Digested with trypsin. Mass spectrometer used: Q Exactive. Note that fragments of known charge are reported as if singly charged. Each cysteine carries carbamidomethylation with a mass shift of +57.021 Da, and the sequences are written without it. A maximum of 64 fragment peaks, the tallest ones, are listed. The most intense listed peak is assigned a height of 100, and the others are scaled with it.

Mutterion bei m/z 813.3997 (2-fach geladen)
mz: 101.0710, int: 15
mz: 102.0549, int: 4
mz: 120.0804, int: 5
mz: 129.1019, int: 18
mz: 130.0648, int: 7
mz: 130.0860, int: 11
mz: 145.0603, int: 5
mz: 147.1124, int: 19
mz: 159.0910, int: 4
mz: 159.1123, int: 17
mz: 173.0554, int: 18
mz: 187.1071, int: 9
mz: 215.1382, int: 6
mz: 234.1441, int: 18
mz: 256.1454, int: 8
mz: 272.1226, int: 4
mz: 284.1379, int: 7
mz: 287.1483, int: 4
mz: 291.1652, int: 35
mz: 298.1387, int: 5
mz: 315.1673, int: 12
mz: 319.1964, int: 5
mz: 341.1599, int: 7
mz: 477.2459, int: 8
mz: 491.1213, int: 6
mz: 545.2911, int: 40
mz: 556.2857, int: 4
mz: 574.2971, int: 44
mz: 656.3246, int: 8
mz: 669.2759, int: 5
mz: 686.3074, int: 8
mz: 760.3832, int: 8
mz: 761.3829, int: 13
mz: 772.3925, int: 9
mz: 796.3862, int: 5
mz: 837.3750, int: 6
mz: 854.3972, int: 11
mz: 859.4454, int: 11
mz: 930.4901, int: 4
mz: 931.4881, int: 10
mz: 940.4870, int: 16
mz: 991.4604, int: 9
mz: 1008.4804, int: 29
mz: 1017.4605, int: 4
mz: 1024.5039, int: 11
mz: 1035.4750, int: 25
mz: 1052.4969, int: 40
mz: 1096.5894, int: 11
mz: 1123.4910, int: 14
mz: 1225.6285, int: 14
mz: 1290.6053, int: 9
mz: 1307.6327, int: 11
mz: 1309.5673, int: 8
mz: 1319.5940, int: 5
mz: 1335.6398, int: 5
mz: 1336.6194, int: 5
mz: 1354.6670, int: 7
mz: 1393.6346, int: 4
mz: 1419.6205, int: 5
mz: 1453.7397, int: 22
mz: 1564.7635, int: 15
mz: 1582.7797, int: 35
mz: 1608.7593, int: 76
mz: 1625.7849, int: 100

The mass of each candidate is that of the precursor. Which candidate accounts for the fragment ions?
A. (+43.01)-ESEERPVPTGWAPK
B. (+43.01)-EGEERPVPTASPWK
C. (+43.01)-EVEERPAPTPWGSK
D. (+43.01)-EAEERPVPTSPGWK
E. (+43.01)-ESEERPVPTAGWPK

Option C: (+43.01)-EVEERPAPTPWGSK.

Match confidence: 90%
Identified fragments:
102.0549: imm. E
129.1019: y1-H2O
130.0860: y1-NH3
145.0603: a1
147.1124: y1
159.0910: imm. W
173.0554: b1
234.1441: y2
272.1226: b2
291.1652: y3
341.1599: int(PWG)
477.2459: y4
556.2857: y5-H2O
574.2971: y5
669.2759: b5-NH3
686.3074: b5
772.3925: y7
837.3750: b7-NH3
854.3972: b7
940.4870: y9
1024.5039: a9
1035.4750: b9-NH3
1052.4969: b9
1096.5894: y10
1225.6285: y11
1307.6327: a11
1335.6398: b11
1354.6670: y12
1453.7397: y13
1625.7849: parent